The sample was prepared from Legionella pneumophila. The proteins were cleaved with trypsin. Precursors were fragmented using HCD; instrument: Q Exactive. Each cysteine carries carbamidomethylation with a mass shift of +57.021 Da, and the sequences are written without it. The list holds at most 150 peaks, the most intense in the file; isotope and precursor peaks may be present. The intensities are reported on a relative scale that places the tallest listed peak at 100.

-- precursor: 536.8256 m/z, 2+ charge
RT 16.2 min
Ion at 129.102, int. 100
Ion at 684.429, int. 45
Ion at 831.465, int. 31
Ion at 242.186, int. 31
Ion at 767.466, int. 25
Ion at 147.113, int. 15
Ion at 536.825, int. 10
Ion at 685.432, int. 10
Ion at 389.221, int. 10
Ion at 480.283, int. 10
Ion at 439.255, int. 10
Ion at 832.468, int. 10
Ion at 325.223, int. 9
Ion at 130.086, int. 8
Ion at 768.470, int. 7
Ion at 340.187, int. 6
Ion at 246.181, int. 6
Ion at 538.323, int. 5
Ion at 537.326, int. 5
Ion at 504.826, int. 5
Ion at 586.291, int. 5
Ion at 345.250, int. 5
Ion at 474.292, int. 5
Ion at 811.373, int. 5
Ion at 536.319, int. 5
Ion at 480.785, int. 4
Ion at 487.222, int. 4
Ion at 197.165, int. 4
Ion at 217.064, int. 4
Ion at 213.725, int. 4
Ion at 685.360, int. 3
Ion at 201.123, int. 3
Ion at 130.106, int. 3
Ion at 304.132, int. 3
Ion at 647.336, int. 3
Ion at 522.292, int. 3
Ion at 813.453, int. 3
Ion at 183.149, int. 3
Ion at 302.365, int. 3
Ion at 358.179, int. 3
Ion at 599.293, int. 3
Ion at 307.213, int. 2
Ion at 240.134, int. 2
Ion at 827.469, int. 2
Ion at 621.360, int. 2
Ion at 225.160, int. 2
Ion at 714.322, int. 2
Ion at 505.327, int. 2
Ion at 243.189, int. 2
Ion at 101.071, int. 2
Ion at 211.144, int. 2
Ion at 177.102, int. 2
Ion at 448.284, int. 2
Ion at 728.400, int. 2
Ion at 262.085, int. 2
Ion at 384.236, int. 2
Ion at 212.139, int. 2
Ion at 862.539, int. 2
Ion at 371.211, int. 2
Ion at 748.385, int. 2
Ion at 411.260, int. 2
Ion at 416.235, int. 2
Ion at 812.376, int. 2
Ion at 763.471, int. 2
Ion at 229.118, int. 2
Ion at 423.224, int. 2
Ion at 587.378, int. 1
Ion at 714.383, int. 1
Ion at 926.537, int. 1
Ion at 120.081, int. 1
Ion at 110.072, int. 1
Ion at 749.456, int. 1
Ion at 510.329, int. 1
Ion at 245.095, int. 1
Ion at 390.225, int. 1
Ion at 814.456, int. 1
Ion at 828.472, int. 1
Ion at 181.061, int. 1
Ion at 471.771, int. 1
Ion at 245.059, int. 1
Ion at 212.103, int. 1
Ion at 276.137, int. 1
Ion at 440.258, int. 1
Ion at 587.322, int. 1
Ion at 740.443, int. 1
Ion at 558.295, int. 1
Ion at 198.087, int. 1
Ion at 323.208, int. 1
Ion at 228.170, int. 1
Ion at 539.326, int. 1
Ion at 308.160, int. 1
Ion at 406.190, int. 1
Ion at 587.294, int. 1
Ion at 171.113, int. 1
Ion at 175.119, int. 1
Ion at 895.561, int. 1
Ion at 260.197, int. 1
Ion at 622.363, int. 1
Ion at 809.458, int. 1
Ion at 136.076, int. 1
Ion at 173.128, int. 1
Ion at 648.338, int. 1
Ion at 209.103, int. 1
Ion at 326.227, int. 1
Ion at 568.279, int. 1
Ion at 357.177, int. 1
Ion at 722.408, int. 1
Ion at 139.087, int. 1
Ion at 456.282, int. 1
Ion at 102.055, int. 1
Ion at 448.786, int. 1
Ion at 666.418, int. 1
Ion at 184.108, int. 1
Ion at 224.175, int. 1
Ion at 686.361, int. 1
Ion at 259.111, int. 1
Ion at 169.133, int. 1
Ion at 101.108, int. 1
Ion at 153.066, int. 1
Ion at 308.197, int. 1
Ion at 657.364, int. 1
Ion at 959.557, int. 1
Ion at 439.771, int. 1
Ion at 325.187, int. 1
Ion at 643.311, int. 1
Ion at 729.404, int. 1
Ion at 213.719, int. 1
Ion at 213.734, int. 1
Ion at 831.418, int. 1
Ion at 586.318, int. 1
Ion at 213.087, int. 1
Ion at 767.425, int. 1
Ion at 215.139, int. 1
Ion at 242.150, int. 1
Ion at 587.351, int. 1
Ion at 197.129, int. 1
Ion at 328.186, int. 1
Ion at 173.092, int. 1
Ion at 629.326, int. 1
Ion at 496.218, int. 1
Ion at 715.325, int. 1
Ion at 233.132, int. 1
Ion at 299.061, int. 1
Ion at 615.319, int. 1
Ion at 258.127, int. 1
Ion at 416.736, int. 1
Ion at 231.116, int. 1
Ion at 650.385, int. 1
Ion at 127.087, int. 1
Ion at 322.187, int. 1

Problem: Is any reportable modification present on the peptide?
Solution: Yes, list oxidation on M3.

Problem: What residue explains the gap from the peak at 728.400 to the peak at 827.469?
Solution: The separation is 99.069, consistent with valine (V) at residue mass 99.068.

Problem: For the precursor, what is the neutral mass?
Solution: 1071.637 Da = 2 × (m/z − 1.00728).

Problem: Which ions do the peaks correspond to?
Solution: y1+ +K at 147.113, y2+ +V at 246.181, y3+ +V at 345.250, y4+ +E at 474.292, y5+ +I at 587.378, y6+ +P at 684.429, y7+ +M[Oxidation] at 831.465, y7++ at 416.235, y8+ +K at 959.557, y8++ at 480.283, b2+ +LK at 242.186, b3+ +M[Oxidation] at 389.221, b6+ +PIE at 728.400, b7+ +V at 827.469, b8+ +V at 926.537, y1-H2O+ at 129.102, y1-NH3+ at 130.086, y2-H2O+ at 228.170, y4-H2O+ at 456.282, y6-H2O+ at 666.418, y7-CH4SO+ at 767.466, y7-H2O+ at 813.453, y7-CH4SO++ at 384.236, y8-CH4SO+ at 895.561, y8-CH4SO++ at 448.284, y8-NH3++ at 471.771, b2-H2O+ at 224.175, b2-NH3+ at 225.160, b3-CH4SO+ at 325.223, b3-H2O+ at 371.211, b7-CH4SO+ at 763.471, b7-H2O+ at 809.458, b8-CH4SO+ at 862.539, parent-CH4SO++ at 504.826, parent++ at 536.825, int(PI-CO) at 183.149, int(EV-CO) at 201.123, int(PI) at 211.144, int(EV) at 229.118, int(M[Oxidation]P) at 245.095, int(KM[Oxidation]) at 276.137, int(EVV) at 328.186, int(PIE) at 340.187, int(M[Oxidation]PI) at 358.179, int(PIEV) at 439.255, int(M[Oxidation]PIE) at 487.222, int(PIEVV) at 538.323, imm(K) at 101.108, imm(E) at 102.055, y1-H2O+ 13C at 130.106, b2+ 13C at 243.189, b3-CH4SO+ 13C at 326.227, b3+ 13C at 390.225, y7++ 13C at 416.736, int(PIEV) 13C at 440.258, y8-CH4SO++ 13C at 448.786, y8++ 13C at 480.785, parent-CH4SO++ 13C at 505.327, parent++ 13C at 537.326, int(PIEVV) 13C at 539.326, y6+ 13C at 685.432, b6+ 13C at 729.404, y7-CH4SO+ 13C at 768.470, y7-H2O+ 13C at 814.456, b7+ 13C at 828.472, y7+ 13C at 832.468

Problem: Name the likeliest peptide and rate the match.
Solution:
* LKM[Oxidation]PIEVVK | firm